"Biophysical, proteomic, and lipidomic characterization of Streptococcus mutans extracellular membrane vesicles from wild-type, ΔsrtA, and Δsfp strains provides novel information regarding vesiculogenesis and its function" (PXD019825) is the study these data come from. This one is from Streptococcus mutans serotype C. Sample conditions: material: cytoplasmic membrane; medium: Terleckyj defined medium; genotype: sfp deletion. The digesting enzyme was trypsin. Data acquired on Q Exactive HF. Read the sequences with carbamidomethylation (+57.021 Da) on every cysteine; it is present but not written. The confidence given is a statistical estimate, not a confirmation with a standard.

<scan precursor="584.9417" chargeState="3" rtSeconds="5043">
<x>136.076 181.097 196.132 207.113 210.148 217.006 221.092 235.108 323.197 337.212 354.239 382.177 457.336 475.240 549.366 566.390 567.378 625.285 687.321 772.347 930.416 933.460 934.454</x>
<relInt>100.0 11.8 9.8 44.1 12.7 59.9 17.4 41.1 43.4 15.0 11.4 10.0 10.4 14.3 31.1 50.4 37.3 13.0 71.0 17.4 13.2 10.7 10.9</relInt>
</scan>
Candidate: YGVPTAAYGTFSDFEK
Chance of being right: 90%
Modified residues: none
Elemental formula: C82H113N17O26
Monoisotopic mass: 1751.8043 Da
Error: -0.6 ppm
Matched intensity: 25%
Bond coverage: 4 of 15
From protein: Phosphoribosylamine--glycine ligase (purD, A0AAX1K244)
Protein positions: 114-129
Taxon: Streptococcus mutans
Precursor neutral mass: 1751.803 Da
Order taken from the database: Y1-G2, V3-Y8, G9-T10, S12-K16
Peak identities:
625.285,y5
772.347,y6
930.416,y8
221.092,b2
136.076,imm Y
Probable co-eluting peptide: SFFVPDWNR [z=2] - b2 235.108, b3 382.177, y3 475.240, y5 687.321, y7 933.460